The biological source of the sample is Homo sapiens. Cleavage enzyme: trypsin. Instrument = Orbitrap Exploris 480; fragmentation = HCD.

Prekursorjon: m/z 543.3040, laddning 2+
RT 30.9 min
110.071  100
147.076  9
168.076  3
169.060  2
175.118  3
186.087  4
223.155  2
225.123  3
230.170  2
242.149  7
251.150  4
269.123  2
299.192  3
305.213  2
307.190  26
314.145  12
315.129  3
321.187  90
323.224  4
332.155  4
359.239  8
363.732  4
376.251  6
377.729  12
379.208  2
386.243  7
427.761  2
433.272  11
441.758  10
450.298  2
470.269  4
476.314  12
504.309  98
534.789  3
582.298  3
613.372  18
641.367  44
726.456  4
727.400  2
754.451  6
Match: (tmtpro)-AGAHLQGGA (prob. 99%)
Molecular formula: C40[13C]7H77N13[15N]2O14 | Calculated monoisotopic mass: 1084.5950 Da | Mass error: -1.4 ppm | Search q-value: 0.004 | Source protein: Glyceraldehyde-3-phosphate dehydrogenase (GAPDH, P04406) | Protein positions: 108-116 | Measured neutral mass: 1084.593 Da | Cleavage: one end was not made by the enzyme
Peaks accounted for: imm H = 110.071; b3 = 504.309; b4++ = 321.187; b4 = 641.367; a4 = 613.372; a3 = 476.314; y4-H2O = 314.145; b5++ = 377.729; b2 = 433.272; b6++ = 441.758; y2 = 147.076; int(LQ) = 242.149; b1 = 376.251; b5 = 754.451; int(HL) = 251.150; a5 = 726.456; b7++ = 470.269; y4 = 332.155; y3-H2O = 186.087; y4-NH3 = 315.129; precursor-NH3++ = 534.789; y6 = 582.298; int(HLQ) = 379.208; tag ion = 305.213; int(HL-CO) = 223.155